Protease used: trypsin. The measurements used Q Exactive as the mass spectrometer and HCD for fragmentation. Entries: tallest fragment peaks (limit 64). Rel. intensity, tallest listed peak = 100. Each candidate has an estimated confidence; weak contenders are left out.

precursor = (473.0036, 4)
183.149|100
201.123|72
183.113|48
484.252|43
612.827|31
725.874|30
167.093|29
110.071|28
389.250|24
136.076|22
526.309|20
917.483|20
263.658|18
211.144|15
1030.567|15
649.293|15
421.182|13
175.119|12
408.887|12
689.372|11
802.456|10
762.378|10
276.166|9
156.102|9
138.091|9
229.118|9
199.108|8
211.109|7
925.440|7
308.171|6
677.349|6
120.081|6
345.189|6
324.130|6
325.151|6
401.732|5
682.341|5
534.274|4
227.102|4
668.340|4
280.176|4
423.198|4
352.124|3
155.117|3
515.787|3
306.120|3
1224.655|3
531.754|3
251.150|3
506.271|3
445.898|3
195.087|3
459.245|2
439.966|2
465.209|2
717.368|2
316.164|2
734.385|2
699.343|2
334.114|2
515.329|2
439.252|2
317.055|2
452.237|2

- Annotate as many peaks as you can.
  110.071: imm. H, 136.076: imm. Y, 175.119: y1, 183.149: int. PI-CO, 199.108: int. PE-CO, 201.123: a2, 211.109: b2-H2O, 211.144: int. PI, 227.102: int. PE, 229.118: b2, 251.150: int. HL, 263.658: y4^2, 276.166: y2, 280.176: int. H(cam)I-CO, 306.120: int. EH(cam)-H2O, 308.171: int. H(cam)I, 324.130: int. EH(cam), 345.189: y5^2, 389.250: y3, 401.732: y6^2, 408.887: y9^3, 421.182: int. PEH(cam), 423.198: int. H(cam)ID, 439.252: b4, 459.245: y7^2, 484.252: y11^3, 515.787: y8^2, 526.309: y4, 612.827: y9^2, 649.293: int. PEH(cam)ID, 668.340: y10-H2O^2, 677.349: y10^2, 682.341: b11^2, 689.372: y5, 717.368: y11-NH3^2, 725.874: y11^2, 762.378: int. PEH(cam)IDI, 802.456: y6, 917.483: y7, 1030.567: y8, 1224.655: y9

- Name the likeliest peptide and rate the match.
  EVPIPEH(cam)IDIYHLTR - 0.90

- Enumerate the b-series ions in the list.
  b2, b4 and b11.

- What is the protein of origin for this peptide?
  ATP-binding cassette sub-family F member 2 (ABCF2, Q9UG63), residues 135 to 149.

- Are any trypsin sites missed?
  The peptide contains none.

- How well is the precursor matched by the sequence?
  theoretical_mz=473.0034; error=+0.5 ppm.